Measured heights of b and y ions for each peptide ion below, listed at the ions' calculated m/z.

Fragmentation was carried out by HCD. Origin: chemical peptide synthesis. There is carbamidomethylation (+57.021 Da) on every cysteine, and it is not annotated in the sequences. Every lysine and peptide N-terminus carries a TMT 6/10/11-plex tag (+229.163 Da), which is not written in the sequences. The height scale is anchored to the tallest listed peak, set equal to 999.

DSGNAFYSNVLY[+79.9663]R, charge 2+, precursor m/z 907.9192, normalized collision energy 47
175.119   889 <y1+>
345.197   549 <b1+>
418.149   150 <y2+>
432.229   160 <b2+>
489.251   190 <b3+>
531.233   110 <y3+>
603.294   869 <b4+>
630.301   80 <y4+>
674.331   999 <b5+>
744.344   50 <y5+>
821.399   519 <b6+>
831.376   90 <y6+>
984.462   100 <b7+>
1071.495   80 <b8+>
1185.537   90 <b9+>

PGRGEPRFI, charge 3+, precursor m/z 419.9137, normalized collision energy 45
132.102   210 <y1+>
270.676   370 <b3++>
279.170   110 <y2+>
299.187   260 <b4++>
363.708   999 <b5++>
384.244   549 <b2+>
412.235   320 <b6++>
435.271   80 <y3+>
532.324   899 <y4+>
718.388   150 <y6+>
823.462   80 <b6+>

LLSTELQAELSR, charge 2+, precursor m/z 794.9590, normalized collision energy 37
175.119   430 <y1+>
262.151   90 <y2+>
343.254   999 <b1+>
375.235   370 <y3+>
456.338   480 <b2+>
504.278   60 <y4+>
543.370   180 <b3+>
575.315   120 <y5+>
644.418   130 <b4+>
703.373   110 <y6+>
773.461   829 <b5+>
816.457   320 <y7+>
886.545   340 <b6+>
945.500   120 <y8+>
1014.603   250 <b7+>
1046.548   190 <y9+>
1085.640   140 <b8+>
1133.580   569 <y10+>
1214.683   220 <b9+>
1246.664   659 <y11+>
1327.767   40 <b10+>

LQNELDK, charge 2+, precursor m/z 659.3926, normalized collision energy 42
343.254   490 <b1+>
376.276   999 <y1+>
471.313   250 <b2+>
491.303   210 <y2+>
585.356   160 <b3+>
604.387   160 <y3+>
714.398   240 <b4+>
733.429   80 <y4+>
827.482   80 <b5+>
847.472   100 <y5+>
942.509   200 <b6+>
975.531   60 <y6+>

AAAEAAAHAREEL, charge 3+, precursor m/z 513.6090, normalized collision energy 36
132.102   70 <y1+>
301.207   70 <b1+>
372.244   150 <b2+>
377.696   599 <y6++>
413.214   160 <y7++>
443.282   400 <b3+>
448.733   100 <y8++>
461.751   60 <b8++>
484.251   100 <y9++>
497.269   20 <b9++>
546.288   120 <y4+>
572.324   999 <b4+>
575.320   30 <b10++>
617.325   699 <y5+>
619.810   20 <y12++>
639.841   30 <b11++>
643.361   889 <b5+>
704.363   80 <b12++>
714.398   529 <b6+>
754.384   579 <y6+>
785.435   320 <b7+>
825.421   350 <y7+>
896.458   160 <y8+>
967.496   60 <y9+>
1096.538   20 <y10+>